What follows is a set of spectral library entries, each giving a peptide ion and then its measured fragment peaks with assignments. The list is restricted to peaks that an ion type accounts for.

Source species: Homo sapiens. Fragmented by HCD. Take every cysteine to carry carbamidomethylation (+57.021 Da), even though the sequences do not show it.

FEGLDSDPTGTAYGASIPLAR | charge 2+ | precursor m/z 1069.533
* 1374.741 -- 100 y14
* 456.296 -- 88 y4
* 784.471 -- 34 y8
* 334.141 -- 32 b3
* 947.534 -- 29 y9
* 1018.567 -- 26 y10
* 1176.648 -- 25 y12
* 277.119 -- 13 b2
* 656.411 -- 13 y6
* 687.871 -- 11 y14(2+)
* 764.317 -- 11 b7
* 562.254 -- 11 b5
* 1576.825 -- 10 y16
* 746.298 -- 8 b7-H2O
* 120.081 -- 6 Imm-F
* 249.126 -- 6 a2
Certainty: 99%

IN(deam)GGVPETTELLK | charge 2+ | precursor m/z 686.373
* 930.515 -- 100 y8
* 329.146 -- 34 int(N(deam)GGV)
* 414.235 -- 21 a5
* 230.078 -- 18 int(N(deam)GG)
* 1258.653 -- 16 y12
* 671.325 -- 13 int(PETTEL)
* 129.102 -- 10 y1-H2O
* 558.241 -- 10 int(PETTE)
* 465.761 -- 9 y8(2+)
* 704.420 -- 8 y6
* 147.113 -- 8 y1
* 769.367 -- 7 b8
* 1143.628 -- 7 y11
* 229.119 -- 6 b2
* 442.230 -- 6 b5
* 325.151 -- 4 b4-H2O
* 130.086 -- 4 y1-NH3
* 201.124 -- 4 a2
Certainty: 99%

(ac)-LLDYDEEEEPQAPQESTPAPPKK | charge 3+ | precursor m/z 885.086
* 1179.635 -- 100 y11
* 469.313 -- 85 y4
* 226.118 -- 54 int(PQ)
* 1475.783 -- 40 y14
* 229.118 -- 38 int(LD)
* 136.076 -- 37 Imm-Y
* 738.395 -- 35 y14(2+)
* 590.322 -- 34 y11(2+)
* 129.102 -- 32 y1-H2O
* 637.403 -- 32 y6
* 297.155 -- 28 int(PQA)
* 1250.674 -- 26 y12
* 269.185 -- 24 b2
* 128.107 -- 23 a1
* 245.076 -- 22 int(DE)
* 156.102 -- 22 b1
* 384.213 -- 20 b3
* 355.161 -- 20 int(EPQ)
* 323.207 -- 19 int(PPK)
* 259.092 -- 18 int(EE)
* 825.480 -- 17 y8
* 241.081 -- 17 int(EE-H2O)
* 374.119 -- 16 int(DEE)
* 102.055 -- 15 Imm-E
* 279.098 -- 15 int(DY)
* 201.123 -- 14 int(LD-CO)
* 251.102 -- 14 int(DY-CO)
* 337.151 -- 14 int(EPQ-H2O)
* 954.529 -- 14 y9
* 372.259 -- 12 y3
* 507.207 -- 11 int(LDYD)
Certainty: 99%